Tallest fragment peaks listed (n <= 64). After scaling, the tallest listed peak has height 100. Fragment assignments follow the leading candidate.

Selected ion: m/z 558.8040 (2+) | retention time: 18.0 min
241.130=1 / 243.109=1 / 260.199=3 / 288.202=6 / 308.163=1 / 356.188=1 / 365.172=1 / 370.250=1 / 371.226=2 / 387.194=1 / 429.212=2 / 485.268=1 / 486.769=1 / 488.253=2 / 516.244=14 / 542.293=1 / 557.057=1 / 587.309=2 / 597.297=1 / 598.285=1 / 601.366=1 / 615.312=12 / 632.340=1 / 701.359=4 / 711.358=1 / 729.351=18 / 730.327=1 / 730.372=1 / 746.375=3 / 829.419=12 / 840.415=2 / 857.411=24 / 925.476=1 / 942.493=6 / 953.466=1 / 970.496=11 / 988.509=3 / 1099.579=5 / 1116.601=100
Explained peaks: y2 260.199, b5^2+ 308.163, y3-NH3 371.226, b3 387.194, b7^2+ 429.212, y4-NH3 485.268, b4 516.244, b5-H2O 597.297, b5-NH3 598.285, y5 601.366, b5 615.312, a6 701.359, b6 729.351, a7 829.419, b7 857.411, y8-H2O 942.493, b8-NH3 953.466, b8 970.496, precursor 1116.601
Putative peptide: RETEVNQLK
Match confidence: 0.99
Modified residues: none
Chemical formula: C46H81N15O17
Calculated monoisotopic mass: 1115.5935 Da
Matched intensity: 85%
Bond coverage: 6 of 8
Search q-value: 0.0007
Precursor neutral mass: 1115.593 Da
Stretches of unproven order: R1-T3

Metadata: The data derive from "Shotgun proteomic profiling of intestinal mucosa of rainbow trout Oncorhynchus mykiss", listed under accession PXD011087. The specimen is from Oncorhynchus mykiss. Sample details: material: posterior intestinal mucosa; treatment: Yersinia ruckeri biotype 2 (A7959-11) bath exposure; time: 3 days post exposure; extract: FASP tryptic digest. Peptides were produced with trypsin as the protease. The peptides were measured on TripleTOF 5600.